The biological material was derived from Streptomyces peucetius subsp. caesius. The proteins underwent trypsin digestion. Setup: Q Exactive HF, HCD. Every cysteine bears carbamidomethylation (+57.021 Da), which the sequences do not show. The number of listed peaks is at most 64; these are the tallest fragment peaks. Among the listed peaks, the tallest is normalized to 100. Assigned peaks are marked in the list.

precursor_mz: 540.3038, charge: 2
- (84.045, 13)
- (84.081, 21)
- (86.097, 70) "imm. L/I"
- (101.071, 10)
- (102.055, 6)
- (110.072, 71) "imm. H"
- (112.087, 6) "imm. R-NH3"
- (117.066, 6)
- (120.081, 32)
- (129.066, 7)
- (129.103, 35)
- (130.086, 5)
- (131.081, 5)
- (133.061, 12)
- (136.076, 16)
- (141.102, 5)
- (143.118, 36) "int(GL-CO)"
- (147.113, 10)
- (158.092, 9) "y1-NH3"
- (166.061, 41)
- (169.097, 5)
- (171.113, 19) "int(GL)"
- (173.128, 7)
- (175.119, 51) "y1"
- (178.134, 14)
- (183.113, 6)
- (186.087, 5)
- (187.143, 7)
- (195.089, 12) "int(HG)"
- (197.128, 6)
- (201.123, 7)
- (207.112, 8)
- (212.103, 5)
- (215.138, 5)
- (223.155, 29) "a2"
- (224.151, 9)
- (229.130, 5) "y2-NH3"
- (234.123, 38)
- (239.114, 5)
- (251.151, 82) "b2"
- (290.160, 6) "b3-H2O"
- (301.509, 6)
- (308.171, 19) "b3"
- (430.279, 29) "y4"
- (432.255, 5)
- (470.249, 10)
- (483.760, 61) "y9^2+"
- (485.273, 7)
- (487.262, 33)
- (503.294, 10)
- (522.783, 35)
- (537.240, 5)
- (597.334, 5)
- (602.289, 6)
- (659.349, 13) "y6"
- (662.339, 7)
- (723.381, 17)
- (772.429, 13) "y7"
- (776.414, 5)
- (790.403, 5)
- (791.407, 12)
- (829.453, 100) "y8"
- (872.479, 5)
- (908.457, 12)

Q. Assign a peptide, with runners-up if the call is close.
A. LHGLNDIAAR
Estimated confidence: 99%

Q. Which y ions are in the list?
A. y1, y4, y6, y7, y8 and y9.

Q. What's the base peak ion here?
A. Peak at m/z 829.453, assigned y8: the last 8 residues (GLNDIAAR), charge 1+.

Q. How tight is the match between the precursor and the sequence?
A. A theoretical m/z of 540.3014 puts the error at +4.4 ppm.